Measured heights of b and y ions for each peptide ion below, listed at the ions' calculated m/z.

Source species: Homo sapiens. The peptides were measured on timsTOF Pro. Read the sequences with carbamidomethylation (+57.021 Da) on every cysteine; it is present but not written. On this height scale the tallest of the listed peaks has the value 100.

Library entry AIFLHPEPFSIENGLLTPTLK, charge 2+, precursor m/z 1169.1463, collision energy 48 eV
445.281 38 [b4+];
559.345 79 [y5+];
582.340 100 [b5+];
679.393 67 [b6+];
808.435 45 [b7+];
842.535 49 [y8+]

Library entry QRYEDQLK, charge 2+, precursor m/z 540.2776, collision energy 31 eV
448.230 45 [b3+];
503.282 47 [y4+];
577.273 74 [b4+];
692.300 100 [b5+];
795.388 22 [y6+];
820.358 69 [b6+];
933.442 36 [b7+]

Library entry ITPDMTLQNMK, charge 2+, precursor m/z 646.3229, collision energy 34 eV
215.139 48 [b2+];
392.196 47 [y3+];
520.255 100 [y4+];
558.259 37 [b5+];
633.339 40 [y5+];
734.387 78 [y6+];
865.427 29 [y7+];
980.454 58 [y8+];
1077.507 36 [y9+];
1178.554 89 [y10+]

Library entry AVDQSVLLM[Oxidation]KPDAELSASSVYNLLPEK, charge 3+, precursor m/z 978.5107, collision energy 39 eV
373.208 33 [y3+];
414.198 23 [b4+];
486.292 31 [y4+];
488.279 52 [y8++];
501.230 32 [b5+];
600.299 64 [b6+];
654.346 36 [y12++];
713.383 55 [b7+];
713.419 36 [y6+];
813.924 60 [b15++];
876.483 27 [y7+];
973.502 100 [b9+];
975.551 11 [y8+];
1101.597 26 [b10+];
1149.615 33 [y10+];
1167.617 39 [y21++];
1168.078 42 [b22++];
1384.714 23 [b13+]

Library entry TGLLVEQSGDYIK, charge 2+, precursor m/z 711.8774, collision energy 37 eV
272.160 70 [b3+];
385.245 67 [b4+];
538.287 38 [y4+];
595.309 39 [y5+];
613.356 39 [b6+];
682.341 65 [y6+];
810.399 81 [y7+];
939.442 100 [y8+];
1038.510 70 [y9+];
1151.594 55 [y10+];
1163.558 48 [b11+]

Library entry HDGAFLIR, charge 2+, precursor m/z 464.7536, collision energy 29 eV
253.093 68 [b2+];
310.115 42 [b3+];
381.152 68 [b4+];
528.220 92 [b5+];
548.355 30 [y4+];
619.393 70 [y5+];
641.304 56 [b6+];
676.414 98 [y6+];
791.441 100 [y7+]

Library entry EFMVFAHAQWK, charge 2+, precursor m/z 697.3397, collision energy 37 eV
277.118 38 [b2+];
408.159 68 [b3+];
461.251 35 [y3+];
507.227 73 [b4+];
532.288 100 [y4+];
654.296 51 [b5+];
669.347 79 [y5+];
725.333 66 [b6+];
740.384 83 [y6+];
862.392 58 [b7+];
887.452 58 [y7+];
933.429 44 [b8+];
986.521 85 [y8+];
1117.561 71 [y9+]